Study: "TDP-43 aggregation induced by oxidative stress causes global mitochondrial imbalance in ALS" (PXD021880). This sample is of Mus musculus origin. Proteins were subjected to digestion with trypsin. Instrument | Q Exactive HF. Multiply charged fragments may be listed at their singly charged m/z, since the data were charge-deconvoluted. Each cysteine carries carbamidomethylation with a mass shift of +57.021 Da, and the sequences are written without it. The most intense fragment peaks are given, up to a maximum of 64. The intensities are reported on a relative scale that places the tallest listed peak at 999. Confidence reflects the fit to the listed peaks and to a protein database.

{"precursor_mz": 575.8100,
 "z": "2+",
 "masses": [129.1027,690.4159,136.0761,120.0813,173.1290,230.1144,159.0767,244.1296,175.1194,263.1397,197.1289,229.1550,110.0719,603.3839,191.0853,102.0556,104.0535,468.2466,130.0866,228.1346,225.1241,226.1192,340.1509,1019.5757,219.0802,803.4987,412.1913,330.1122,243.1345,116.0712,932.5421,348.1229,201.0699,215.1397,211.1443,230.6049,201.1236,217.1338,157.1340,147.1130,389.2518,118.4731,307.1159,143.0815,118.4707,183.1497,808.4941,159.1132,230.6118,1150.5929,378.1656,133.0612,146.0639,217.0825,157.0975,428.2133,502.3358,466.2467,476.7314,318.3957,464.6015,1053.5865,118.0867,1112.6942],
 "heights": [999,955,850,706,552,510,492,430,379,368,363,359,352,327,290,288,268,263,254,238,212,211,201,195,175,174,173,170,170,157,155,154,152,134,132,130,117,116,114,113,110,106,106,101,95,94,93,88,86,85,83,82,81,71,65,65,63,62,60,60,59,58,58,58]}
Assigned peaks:
m/z 175.12: y1 +R
m/z 389.25: y3 +TL
m/z 502.34: y4 +I
m/z 603.38: y5 +T
m/z 690.42: y6 +S
m/z 803.50: y7 +L
m/z 932.54: y8 +E
m/z 1019.58: y9 +S
m/z 219.08: b2 +MS
m/z 348.12: b3 +E
m/z 201.07: b2-H2O
m/z 330.11: b3-H2O
m/z 191.09: a2
m/z 102.06: imm E
m/z 104.05: imm M
Peptide matches:
* MSELSTITLR (secure)
Calculated mass: 1149.6064 Da; Mass error: -0.8 ppm; Cleavages seen: 8 of 9; Protein match: Pituitary adenylate cyclase-activating polypeptide type I receptor (Adcyap1r1, P70205); Location: 369-378; Organism: Mus musculus; Observed mass: 1149.605 Da